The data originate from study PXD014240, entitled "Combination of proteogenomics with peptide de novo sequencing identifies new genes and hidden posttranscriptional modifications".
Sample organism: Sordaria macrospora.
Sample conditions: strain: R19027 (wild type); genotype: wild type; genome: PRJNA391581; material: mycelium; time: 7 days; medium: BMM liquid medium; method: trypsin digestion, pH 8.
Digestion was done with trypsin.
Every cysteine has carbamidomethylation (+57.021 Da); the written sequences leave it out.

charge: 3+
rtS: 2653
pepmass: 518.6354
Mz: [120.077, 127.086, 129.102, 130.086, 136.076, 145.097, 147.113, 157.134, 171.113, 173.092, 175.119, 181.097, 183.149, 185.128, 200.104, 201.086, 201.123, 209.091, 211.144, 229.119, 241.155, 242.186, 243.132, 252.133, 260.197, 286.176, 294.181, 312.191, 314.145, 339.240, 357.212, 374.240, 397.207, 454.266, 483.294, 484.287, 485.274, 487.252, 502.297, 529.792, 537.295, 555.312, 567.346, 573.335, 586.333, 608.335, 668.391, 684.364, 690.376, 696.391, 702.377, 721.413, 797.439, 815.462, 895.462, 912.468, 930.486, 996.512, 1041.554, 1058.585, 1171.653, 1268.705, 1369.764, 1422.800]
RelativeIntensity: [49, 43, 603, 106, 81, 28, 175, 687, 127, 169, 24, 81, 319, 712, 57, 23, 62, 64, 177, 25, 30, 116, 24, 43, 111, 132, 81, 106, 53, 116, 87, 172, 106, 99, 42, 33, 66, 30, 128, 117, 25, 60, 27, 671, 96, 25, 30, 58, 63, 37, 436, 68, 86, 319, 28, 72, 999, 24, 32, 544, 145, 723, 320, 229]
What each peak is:
147.113 → y1 +K
260.197 → y2 +L
374.240 → y3 +N
502.297 → y4 +Q
573.335 → y5 +A
702.377 → y6 +E
815.462 → y7 +L
930.486 → y8 +D
1058.585 → y9 +K
529.792 → y9++
1171.653 → y10 +L
586.333 → y10++
1268.705 → y11 +P
1369.764 → y12 +T
185.128 → b2 +IA
286.176 → b3 +T
129.102 → y1-H2O
130.086 → y1-NH3
242.186 → y2-H2O
357.212 → y3-NH3
484.287 → y4-H2O
485.274 → y4-NH3
684.364 → y6-H2O
912.468 → y8-H2O
1041.554 → y9-NH3
1422.800 → y13-H2O
157.134 → a2
145.097 → int(AT-CO)
173.092 → int(AT)
183.149 → int(PL-CO)
200.104 → int(AQ)
201.086 → int(EA)
201.123 → int(DL-CO)
211.144 → int(PL)
229.119 → int(DL)
243.132 → int(LE)
294.181 → int(TPL-H2O)
312.191 → int(TPL)
314.145 → int(AQN)
339.240 → int(PLK)
454.266 → int(PLKD)
567.346 → int(PLKDL)
696.391 → int(PLKDLE)
Putative peptide: IATPLKDLEAQNLK, probability 0.99
Modified residues: none; Formula: C69H120N18O22; Calculated mass: 1552.8825 Da; Backbone bonds with an ion: 12 of 13; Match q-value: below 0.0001; Organism: Sordaria macrospora; Measured neutral mass: 1552.884 Da; Residues whose order the peaks leave open: I1-A2